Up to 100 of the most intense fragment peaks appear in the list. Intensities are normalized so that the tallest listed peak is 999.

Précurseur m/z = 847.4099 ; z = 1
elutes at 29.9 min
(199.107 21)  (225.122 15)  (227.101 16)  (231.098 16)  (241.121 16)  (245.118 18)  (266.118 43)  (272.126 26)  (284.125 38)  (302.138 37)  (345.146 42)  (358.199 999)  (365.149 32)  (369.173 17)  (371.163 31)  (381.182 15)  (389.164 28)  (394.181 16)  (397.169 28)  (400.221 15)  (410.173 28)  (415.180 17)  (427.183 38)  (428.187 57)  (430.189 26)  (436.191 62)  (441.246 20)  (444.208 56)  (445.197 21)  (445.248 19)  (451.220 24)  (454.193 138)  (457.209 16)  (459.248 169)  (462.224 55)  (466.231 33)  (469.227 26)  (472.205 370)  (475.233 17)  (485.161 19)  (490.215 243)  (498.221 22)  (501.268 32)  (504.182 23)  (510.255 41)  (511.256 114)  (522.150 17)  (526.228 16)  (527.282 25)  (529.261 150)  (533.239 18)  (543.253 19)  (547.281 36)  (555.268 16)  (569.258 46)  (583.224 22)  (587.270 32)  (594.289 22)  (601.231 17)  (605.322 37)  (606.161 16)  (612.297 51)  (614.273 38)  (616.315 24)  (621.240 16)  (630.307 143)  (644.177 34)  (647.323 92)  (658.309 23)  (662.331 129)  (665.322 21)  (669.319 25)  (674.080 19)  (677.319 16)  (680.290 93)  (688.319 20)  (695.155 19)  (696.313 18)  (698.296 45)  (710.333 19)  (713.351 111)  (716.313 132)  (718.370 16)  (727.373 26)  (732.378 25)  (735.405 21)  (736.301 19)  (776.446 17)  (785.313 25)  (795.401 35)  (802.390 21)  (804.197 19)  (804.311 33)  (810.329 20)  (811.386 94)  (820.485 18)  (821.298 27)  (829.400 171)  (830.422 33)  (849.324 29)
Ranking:
1. EATSTPEI [very likely, 95%]
Elemental formula: C35H58N8O16
Calculated monoisotopic mass: 846.3971 Da
Precursor mass error: +6.5 ppm
Matched intensity: 48%
Backbone bonds with an ion: 7 of 7
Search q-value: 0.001
Source protein: E3 ubiquitin-protein ligase RNF4 (RNF4, P78317)
Location: 22-29
Species: Homo sapiens
Measured neutral mass: 846.403 Da
Residues whose order the peaks leave open: none
Annotation: TP internal at 199.11, PE internal at 227.10, b3 at 302.14, y3 at 358.20, b4-H2O at 371.16, b4 at 389.16, STPE internal at 415.18, y4-H2O at 441.25, y4 at 459.25, a5 at 462.22, b5-H2O at 472.21, b5 at 490.22, b6-H2O at 569.26, b6 at 587.27, y6 at 647.32, a7 at 688.32, b7-H2O at 698.30, b7 at 716.31, y7 at 718.37, parent-H2O at 829.40

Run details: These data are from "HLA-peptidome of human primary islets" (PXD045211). Origin (species): Homo sapiens. Sample details: material: pancreatic islets; clinical group: non-diabetic donor; treatment: none (untreated); extract: HLA class I-bound peptides (W6/32 immunoprecipitation). Prep note: protease digestion skipped. Spectrometer: timsTOF SCP.